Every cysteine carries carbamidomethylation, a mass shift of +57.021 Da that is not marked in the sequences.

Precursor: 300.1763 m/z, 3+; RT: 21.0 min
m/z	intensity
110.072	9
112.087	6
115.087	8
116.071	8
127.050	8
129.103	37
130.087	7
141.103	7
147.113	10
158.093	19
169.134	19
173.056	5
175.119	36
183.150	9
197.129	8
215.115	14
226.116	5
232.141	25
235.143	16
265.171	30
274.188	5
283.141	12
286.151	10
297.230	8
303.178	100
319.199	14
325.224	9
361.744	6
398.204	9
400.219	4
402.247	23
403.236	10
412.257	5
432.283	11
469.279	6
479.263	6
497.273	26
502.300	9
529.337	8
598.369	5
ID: GDKPVVAGR, near certain
Mods: none; Share of listed intensity explained: 59%; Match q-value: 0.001; Source protein: Protein disulfide-isomerase (erp57, Q587N3); Location: 311-319; Protein's organism: Bombyx mori; Observed mass: 897.507 Da; Order not fixed by the main ion series: G1-D2
Fragment assignments:
- y1 +R, 175.119
- y2 +G, 232.141
- y3 +A, 303.178
- y4 +V, 402.247
- y6 +PV, 598.369
- b2 +GD, 173.056
- b4 +KP, 398.204
- b5 +V, 497.273
- y1-NH3, 158.093
- y2-NH3, 215.115
- y3-NH3, 286.151
- b3-H2O, 283.141
- b5-H2O, 479.263
- a5, 469.279
- PV-CO internal, 169.134
- PV internal, 197.129
- KPV internal, 325.224
- Imm-R-NH3, 112.087

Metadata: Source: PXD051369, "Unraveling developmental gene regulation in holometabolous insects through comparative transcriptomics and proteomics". In terms of species, the sample is from Bombyx mori. Enzymatic digestion was performed using trypsin. Fragmentation was carried out by HCD, with Orbitrap Exploris 480 as the instrument.